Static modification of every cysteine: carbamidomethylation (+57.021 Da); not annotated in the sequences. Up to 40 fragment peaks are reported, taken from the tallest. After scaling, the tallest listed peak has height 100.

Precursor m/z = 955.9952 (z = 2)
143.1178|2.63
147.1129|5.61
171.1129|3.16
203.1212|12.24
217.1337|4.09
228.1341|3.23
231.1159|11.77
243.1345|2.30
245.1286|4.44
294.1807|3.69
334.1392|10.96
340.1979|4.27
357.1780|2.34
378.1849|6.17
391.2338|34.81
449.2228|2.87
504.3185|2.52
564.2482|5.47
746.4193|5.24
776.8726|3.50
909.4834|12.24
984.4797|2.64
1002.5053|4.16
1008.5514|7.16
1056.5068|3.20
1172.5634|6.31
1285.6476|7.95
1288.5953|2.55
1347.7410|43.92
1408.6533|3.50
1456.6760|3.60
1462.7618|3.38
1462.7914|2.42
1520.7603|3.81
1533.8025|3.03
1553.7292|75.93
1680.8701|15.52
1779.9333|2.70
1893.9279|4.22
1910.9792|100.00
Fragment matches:
y1 147.1129
a2 203.1212
internal PF-CO 217.1337
internal NL 228.1341
b2 231.1159
internal PF 245.1286
y2 294.1807
internal FAD 334.1392
internal PNK 340.1979
b3 378.1849
y3 391.2338
b4 449.2228
y4 504.3185
b5 564.2482
y7 746.4193
y8 909.4834
b9 1002.5053
y9 1008.5514
y12 1347.7410
y13 1462.7618
b14 1520.7603
y14 1533.8025
y15 1680.8701
y16 1779.9333
parent 1910.9792
Best candidate: MVFADPNKVYAGNLPFK (99%)
Modified residues: none
Chemical formula: C90H135N21O23S
Theoretical neutral mass: 1909.9760 Da
Share of listed intensity explained: 71%
Cleavages seen: 12 of 16
Measured neutral mass: 1909.976 Da

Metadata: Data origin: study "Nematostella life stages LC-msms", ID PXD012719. Species of origin: Nematostella vectensis. Proteins were subjected to digestion with trypsin. These spectra were measured on Q Exactive. Multiply charged fragments may be listed at their singly charged m/z, since the data were charge-deconvoluted.